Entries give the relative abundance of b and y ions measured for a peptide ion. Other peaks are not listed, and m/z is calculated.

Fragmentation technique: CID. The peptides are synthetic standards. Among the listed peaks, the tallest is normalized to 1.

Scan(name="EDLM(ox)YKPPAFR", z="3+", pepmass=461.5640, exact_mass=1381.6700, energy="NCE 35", peakList=[(439.748, 1.000, "y7++"), (358.161, 0.865, "b3"), (358.216, 0.865, "y6++"), (294.169, 0.757, "y5++"), (490.277, 0.362, "y4"), (587.330, 0.329, "y5"), (513.266, 0.221, "y8++"), (447.207, 0.091, "b7++"), (245.642, 0.060, "y4++"), (569.807, 0.060, "y9++"), (393.224, 0.060, "y3"), (627.321, 0.042, "y10++"), (322.187, 0.034, "y2"), (604.786, 0.028, "b10++"), (175.119, 0.024, "y1"), (505.196, 0.019, "b4"), (197.116, 0.015, "y3++"), (531.252, 0.014, "b9++"), (668.260, 0.007, "b5"), (796.355, 0.007, "b6"), (715.425, 0.003, "y6"), (1138.608, 0.002, "y9")])

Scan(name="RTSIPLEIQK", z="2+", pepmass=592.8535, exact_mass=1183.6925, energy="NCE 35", peakList=[(797.452, 1.000, "b7"), (910.536, 0.702, "b8"), (1038.594, 0.466, "b9"), (458.272, 0.435, "b4"), (727.435, 0.305, "y6"), (388.255, 0.252, "y3"), (668.409, 0.174, "b6"), (258.156, 0.157, "b2"), (399.229, 0.086, "b7++"), (275.171, 0.083, "y2"), (1028.599, 0.052, "y9"), (517.298, 0.050, "y4"), (455.771, 0.034, "b8++"), (278.166, 0.023, "b5++"), (345.188, 0.021, "b3"), (927.551, 0.021, "y8"), (555.325, 0.013, "b5"), (840.519, 0.011, "y7"), (630.382, 0.007, "y5"), (364.221, 0.003, "y6++"), (519.801, 0.003, "b9++"), (464.279, 0.001, "y8++")])

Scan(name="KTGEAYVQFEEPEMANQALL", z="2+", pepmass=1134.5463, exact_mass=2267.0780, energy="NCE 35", peakList=[(1282.595, 1.000, "b11"), (986.498, 0.958, "y9"), (1068.999, 0.875, "b19++"), (1012.457, 0.701, "b18++"), (877.441, 0.371, "b8"), (749.383, 0.361, "b7"), (1153.552, 0.360, "b10"), (1391.651, 0.245, "y12"), (1024.510, 0.244, "b9"), (1115.540, 0.215, "y10"), (1519.710, 0.200, "y13"), (976.938, 0.168, "b17++"), (650.314, 0.140, "b6"), (1710.768, 0.140, "b15"), (1639.731, 0.132, "b14"), (1244.583, 0.130, "y11"), (1508.690, 0.104, "b13"), (1618.778, 0.076, "y14"), (1824.811, 0.063, "b16"), (629.362, 0.046, "y6"), (558.325, 0.046, "y5"), (760.402, 0.043, "y7"), (912.909, 0.040, "b16++"), (487.251, 0.038, "b5"), (820.369, 0.026, "b14++"), (889.445, 0.023, "y8"), (1781.841, 0.018, "y15"), (1852.879, 0.015, "y16"), (1379.648, 0.015, "b12"), (444.282, 0.012, "y4"), (416.214, 0.011, "b4"), (1952.870, 0.005, "b17"), (690.328, 0.005, "b12++"), (1981.921, 0.004, "y17"), (316.223, 0.001, "y3")])

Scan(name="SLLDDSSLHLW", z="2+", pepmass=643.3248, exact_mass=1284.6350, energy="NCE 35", peakList=[(543.267, 1.000, "y9++"), (1085.526, 0.842, "y9"), (972.442, 0.803, "y8"), (1081.552, 0.376, "b10"), (455.240, 0.329, "y3"), (857.415, 0.306, "y7"), (968.468, 0.276, "b9"), (742.388, 0.263, "y6"), (201.123, 0.259, "b2"), (655.356, 0.233, "y5"), (568.324, 0.166, "y4"), (314.207, 0.160, "b3"), (318.181, 0.156, "y2"), (541.280, 0.154, "b10++"), (544.261, 0.148, "b5"), (631.293, 0.147, "b6"), (205.097, 0.123, "y1"), (831.409, 0.122, "b8"), (429.211, 0.118, "y7++"), (429.234, 0.118, "b4"), (599.809, 0.077, "y10++"), (718.325, 0.066, "b7"), (484.738, 0.048, "b9++"), (328.182, 0.009, "y5++"), (1198.610, 0.001, "y10"), (486.725, 0.001, "y8++")])

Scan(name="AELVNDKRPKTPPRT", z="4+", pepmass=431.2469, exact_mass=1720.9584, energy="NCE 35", peakList=[(507.967, 1.000, "y13+++"), (550.981, 0.141, "y14+++"), (470.272, 0.124, "y4"), (576.330, 0.085, "b10++"), (201.087, 0.057, "b2"), (360.893, 0.037, "y9+++"), (418.238, 0.021, "b11+++"), (373.219, 0.020, "y3"), (540.835, 0.017, "y9++"), (655.370, 0.015, "y11++"), (235.640, 0.013, "y4++"), (286.164, 0.010, "y5++"), (642.309, 0.009, "b6"), (476.788, 0.008, "y8++"), (314.171, 0.007, "b3"), (413.239, 0.007, "b4"), (437.249, 0.007, "y11+++"), (527.282, 0.006, "b5"), (626.854, 0.006, "b11++"), (450.589, 0.004, "b12+++"), (598.349, 0.004, "y10++"), (384.556, 0.003, "b10+++"), (398.737, 0.003, "y7++"), (399.235, 0.003, "y10+++"), (571.320, 0.002, "y5"), (276.167, 0.002, "y2"), (704.905, 0.001, "y12++"), (350.211, 0.001, "y6++"), (512.283, 0.001, "b9++"), (341.858, 0.001, "b9+++"), (187.113, 0.001, "y3++"), (482.940, 0.001, "b13+++"), (675.380, 0.001, "b12++"), (318.194, 0.001, "y8+++"), (926.505, 0.001, "b8"), (796.468, 0.001, "y7"), (952.569, 0.001, "y8"), (761.447, 0.001, "y13++"), (699.415, 0.001, "y6"), (770.404, 0.001, "b7"), (266.161, 0.001, "y7+++")])

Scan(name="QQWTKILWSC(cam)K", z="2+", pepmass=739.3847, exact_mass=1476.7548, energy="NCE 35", peakList=[(693.339, 1.000, "y5"), (580.255, 0.886, "y4"), (1221.645, 0.639, "y9"), (806.423, 0.618, "y6"), (394.175, 0.617, "y3"), (666.332, 0.448, "b10++"), (1035.566, 0.348, "y8"), (611.326, 0.343, "y9++"), (934.518, 0.295, "y7"), (898.515, 0.231, "b7"), (1084.594, 0.220, "b8"), (675.355, 0.198, "y10++"), (307.143, 0.189, "y2"), (785.430, 0.106, "b6"), (257.124, 0.105, "b2"), (443.204, 0.093, "b3"), (1331.656, 0.075, "b10"), (518.286, 0.067, "y8++"), (1171.626, 0.058, "b9"), (544.251, 0.057, "b4"), (672.346, 0.033, "b5"), (586.317, 0.023, "b9++"), (1349.703, 0.020, "y10"), (393.219, 0.009, "b6++"), (347.173, 0.002, "y5++")])

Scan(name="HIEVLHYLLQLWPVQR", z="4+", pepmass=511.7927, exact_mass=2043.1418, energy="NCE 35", peakList=[(680.393, 1.000, "b11++"), (499.299, 0.723, "y4"), (623.851, 0.269, "b10++"), (624.017, 0.269, "b15+++"), (250.153, 0.144, "y4++"), (773.432, 0.117, "b12++"), (416.236, 0.082, "b10+++"), (503.279, 0.061, "b8++"), (559.821, 0.043, "b9++"), (685.378, 0.032, "y5"), (343.193, 0.029, "y5++"), (402.246, 0.028, "y3"), (484.942, 0.018, "y11+++"), (463.764, 0.016, "y7++"), (365.206, 0.014, "b6++"), (592.345, 0.014, "b5"), (548.308, 0.013, "b13+++"), (446.737, 0.013, "b7++"), (303.178, 0.013, "y2"), (598.674, 0.011, "y14+++"), (380.193, 0.011, "b3"), (479.261, 0.010, "b4"), (798.462, 0.010, "y6"), (251.150, 0.009, "b2"), (658.380, 0.008, "y10++"), (399.735, 0.007, "y6++"), (729.404, 0.006, "b6"), (175.119, 0.005, "y1"), (581.331, 0.005, "b14+++"), (373.550, 0.004, "b9+++"), (520.306, 0.004, "y8++"), (1118.636, 0.003, "b9"), (240.134, 0.002, "b4++"), (892.468, 0.002, "b7"), (576.848, 0.002, "y9++"), (335.855, 0.002, "b8+++"), (515.957, 0.002, "b12+++"), (1005.552, 0.002, "b8"), (1246.694, 0.002, "b10"), (555.659, 0.001, "y13+++"), (926.521, 0.001, "y7"), (832.985, 0.001, "y13++"), (783.451, 0.001, "y12++"), (821.959, 0.001, "b13++"), (522.637, 0.001, "y12+++"), (298.161, 0.001, "b7+++"), (152.092, 0.001, "y2++"), (1359.778, 0.001, "b11")])

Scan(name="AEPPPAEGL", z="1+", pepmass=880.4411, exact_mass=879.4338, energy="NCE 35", peakList=[(680.361, 1.000, "y7"), (692.325, 0.040, "b7"), (749.346, 0.017, "b8"), (583.309, 0.013, "y6"), (492.245, 0.012, "b5"), (486.256, 0.006, "y5"), (563.282, 0.005, "b6"), (395.193, 0.002, "b4"), (809.404, 0.001, "y8"), (318.166, 0.001, "y3"), (298.140, 0.001, "b3")])

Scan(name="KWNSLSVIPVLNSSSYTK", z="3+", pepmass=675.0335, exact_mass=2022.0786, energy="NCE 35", peakList=[(548.288, 1.000, "y10++"), (928.525, 0.442, "b8"), (1095.568, 0.435, "y10"), (815.441, 0.326, "b7"), (464.766, 0.292, "b8++"), (619.369, 0.207, "b11++"), (786.363, 0.200, "y7"), (899.447, 0.091, "y8"), (629.341, 0.085, "b5"), (562.827, 0.078, "b10++"), (763.422, 0.076, "b14++"), (498.256, 0.071, "y4"), (938.994, 0.062, "b17++"), (585.288, 0.061, "y5"), (888.470, 0.057, "b16++"), (408.224, 0.057, "b7++"), (604.830, 0.055, "y11++"), (450.227, 0.054, "y8++"), (654.364, 0.050, "y12++"), (754.422, 0.037, "y14++"), (513.293, 0.033, "b9++"), (947.999, 0.028, "y17++"), (719.906, 0.028, "b13++"), (1124.646, 0.027, "b10"), (411.224, 0.024, "y3"), (998.515, 0.023, "y9"), (716.373, 0.021, "b6"), (806.938, 0.020, "b15++"), (358.690, 0.013, "b6++"), (393.685, 0.012, "y7++"), (429.224, 0.011, "b3"), (516.257, 0.011, "b4"), (315.174, 0.010, "b5++"), (315.182, 0.010, "b2"), (1025.578, 0.009, "b9"), (248.160, 0.009, "y2"), (1208.652, 0.004, "y11"), (1237.730, 0.004, "b11"), (215.116, 0.002, "b3++"), (1438.805, 0.001, "b13"), (293.148, 0.001, "y5++"), (1612.869, 0.001, "b15"), (1307.721, 0.001, "y12")])

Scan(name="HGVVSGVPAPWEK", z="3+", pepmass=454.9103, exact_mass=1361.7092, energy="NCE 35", peakList=[(364.192, 1.000, "y6++"), (727.377, 0.427, "y6"), (636.346, 0.410, "b7"), (318.677, 0.295, "b7++"), (537.278, 0.278, "b6"), (559.287, 0.030, "y4"), (402.722, 0.028, "b9++"), (367.203, 0.021, "b8++"), (630.325, 0.009, "y5"), (269.143, 0.008, "b6++"), (544.288, 0.008, "b11++"), (480.257, 0.006, "b5"), (608.809, 0.006, "b12++"), (147.113, 0.005, "y1"), (413.727, 0.004, "y7++"), (280.147, 0.004, "y4++"), (393.224, 0.003, "b4"), (462.235, 0.003, "y3"), (733.399, 0.003, "b8"), (276.155, 0.002, "y2"), (804.436, 0.002, "b9"), (231.621, 0.001, "y3++"), (485.753, 0.001, "y9++"), (294.156, 0.001, "b3"), (315.666, 0.001, "y5++"), (197.116, 0.001, "b4++"), (195.088, 0.001, "b2"), (826.446, 0.001, "y7"), (147.582, 0.001, "b3++"), (1087.568, 0.001, "b11")])